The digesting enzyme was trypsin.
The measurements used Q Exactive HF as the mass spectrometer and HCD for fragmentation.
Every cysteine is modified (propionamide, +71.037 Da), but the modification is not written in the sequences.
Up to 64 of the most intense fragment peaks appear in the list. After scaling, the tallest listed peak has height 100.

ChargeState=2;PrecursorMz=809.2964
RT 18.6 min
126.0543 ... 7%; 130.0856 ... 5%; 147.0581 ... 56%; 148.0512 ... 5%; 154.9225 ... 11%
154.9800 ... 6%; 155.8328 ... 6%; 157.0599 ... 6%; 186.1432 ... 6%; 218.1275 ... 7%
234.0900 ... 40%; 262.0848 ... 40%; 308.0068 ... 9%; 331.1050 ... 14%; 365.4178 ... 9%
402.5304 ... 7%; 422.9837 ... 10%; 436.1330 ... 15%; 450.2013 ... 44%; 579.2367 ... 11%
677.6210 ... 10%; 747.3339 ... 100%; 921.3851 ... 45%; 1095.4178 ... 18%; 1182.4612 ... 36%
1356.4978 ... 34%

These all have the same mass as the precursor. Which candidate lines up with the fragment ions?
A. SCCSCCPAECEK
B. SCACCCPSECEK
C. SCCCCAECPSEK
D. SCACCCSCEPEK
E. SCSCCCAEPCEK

A. b and y ions with a match: 9 for A, 4 for B, 4 for C, 2 for D and 6 for E.

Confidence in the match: 0.99
Interpreted peaks: 450.2013 is y3, 579.2367 is y4, 747.3339 is y6, 921.3851 is y7, 1095.4178 is y8, 1182.4612 is y9, 1356.4978 is y10, 262.0848 is b2, 436.1330 is b3, 130.0856 is y1-NH3, 234.0900 is a2